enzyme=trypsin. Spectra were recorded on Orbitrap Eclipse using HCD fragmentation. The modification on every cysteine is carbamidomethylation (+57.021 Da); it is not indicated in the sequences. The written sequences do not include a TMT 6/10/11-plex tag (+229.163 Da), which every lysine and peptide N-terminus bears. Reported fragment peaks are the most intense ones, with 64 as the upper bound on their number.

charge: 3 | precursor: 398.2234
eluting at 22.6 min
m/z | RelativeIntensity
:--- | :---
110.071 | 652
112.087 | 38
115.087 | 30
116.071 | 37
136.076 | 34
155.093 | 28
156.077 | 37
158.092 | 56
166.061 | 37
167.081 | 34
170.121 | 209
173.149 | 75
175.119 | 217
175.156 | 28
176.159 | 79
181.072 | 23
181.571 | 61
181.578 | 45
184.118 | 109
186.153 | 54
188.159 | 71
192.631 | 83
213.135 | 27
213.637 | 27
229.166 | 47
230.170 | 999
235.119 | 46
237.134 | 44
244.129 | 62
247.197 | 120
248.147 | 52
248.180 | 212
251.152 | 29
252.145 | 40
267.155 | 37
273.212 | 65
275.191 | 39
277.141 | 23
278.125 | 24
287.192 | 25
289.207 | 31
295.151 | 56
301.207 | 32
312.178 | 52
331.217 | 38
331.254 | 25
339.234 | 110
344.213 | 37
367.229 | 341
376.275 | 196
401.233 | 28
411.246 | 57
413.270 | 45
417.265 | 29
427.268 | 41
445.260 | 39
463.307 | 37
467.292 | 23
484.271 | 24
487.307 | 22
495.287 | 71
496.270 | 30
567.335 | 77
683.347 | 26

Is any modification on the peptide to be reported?
None.

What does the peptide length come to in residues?
Residues: 8.

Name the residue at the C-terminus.
Arginine, symbol R.

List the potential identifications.
#1 HQMGVVHR 99%

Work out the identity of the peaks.
230.170 → whole tag
110.071 → H immonium
367.229 → b1
175.119 → y1
339.234 → a1
184.118 → b1^2
567.335 → y5
495.287 → b2
411.246 → y3
295.151 → y2-NH3
158.092 → y1-NH3
248.147 → b2^2
312.178 → y2
112.087 → R-NH3 immonium
683.347 → b4
467.292 → a2